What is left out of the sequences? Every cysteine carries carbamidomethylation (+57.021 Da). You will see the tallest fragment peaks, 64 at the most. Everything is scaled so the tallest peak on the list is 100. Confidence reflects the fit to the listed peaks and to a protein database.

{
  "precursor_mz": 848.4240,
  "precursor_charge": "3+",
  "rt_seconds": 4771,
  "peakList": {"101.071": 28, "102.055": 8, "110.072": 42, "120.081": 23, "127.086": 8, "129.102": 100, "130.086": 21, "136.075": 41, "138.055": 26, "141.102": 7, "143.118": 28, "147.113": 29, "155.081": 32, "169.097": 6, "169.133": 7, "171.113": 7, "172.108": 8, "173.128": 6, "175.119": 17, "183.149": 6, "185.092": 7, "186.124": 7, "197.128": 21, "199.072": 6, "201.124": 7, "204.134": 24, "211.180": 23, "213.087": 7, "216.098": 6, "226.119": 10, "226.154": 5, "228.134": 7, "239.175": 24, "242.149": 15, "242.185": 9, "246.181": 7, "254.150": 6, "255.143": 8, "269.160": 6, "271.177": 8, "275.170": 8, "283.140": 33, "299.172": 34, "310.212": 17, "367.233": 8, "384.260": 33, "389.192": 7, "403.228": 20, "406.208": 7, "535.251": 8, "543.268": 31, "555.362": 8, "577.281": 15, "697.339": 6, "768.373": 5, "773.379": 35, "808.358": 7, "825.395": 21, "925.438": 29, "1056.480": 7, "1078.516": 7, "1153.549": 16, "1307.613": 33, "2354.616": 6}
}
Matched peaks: y1 at 147.113, y2 at 204.134, y3 at 275.170, y5 at 403.228, y9 at 773.379, y12 at 1056.480, y13 at 1153.549, y13 2+ at 577.281, y15 at 1307.613, y21 2+ at 925.438, b2 at 171.113, b3 at 242.149, b4 at 299.172, y1-H2O at 129.102, y1-NH3 at 130.086, y2-H2O at 186.124, a2 at 143.118, a4 at 271.177, internal PGQ at 283.140, internal PPGH at 389.192, internal PGPPG at 406.208, internal PGPPGE at 535.251, internal PGPPGH at 543.268, immonium Q at 101.071, immonium E at 102.055, immonium H at 110.072
Top candidate: GLAGLPGQPGPPGHPGPPGEPGTDGAAGK
Posterior probability: 90%
Modifications: none
Formula: C111H171N33O36
Matched intensity: 57%
Organism: Homo sapiens
Measured neutral mass: 2542.250 Da

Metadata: Taxonomy: Homo sapiens. Recorded for this sample: material: primary fibroblasts; treatment: untreated control; extract: cytoplasmic fraction; method: LC-MS/MS data-dependent, Q Exactive, label-free. Proteins were proteolysed with trypsin. Peptide fragmentation: HCD.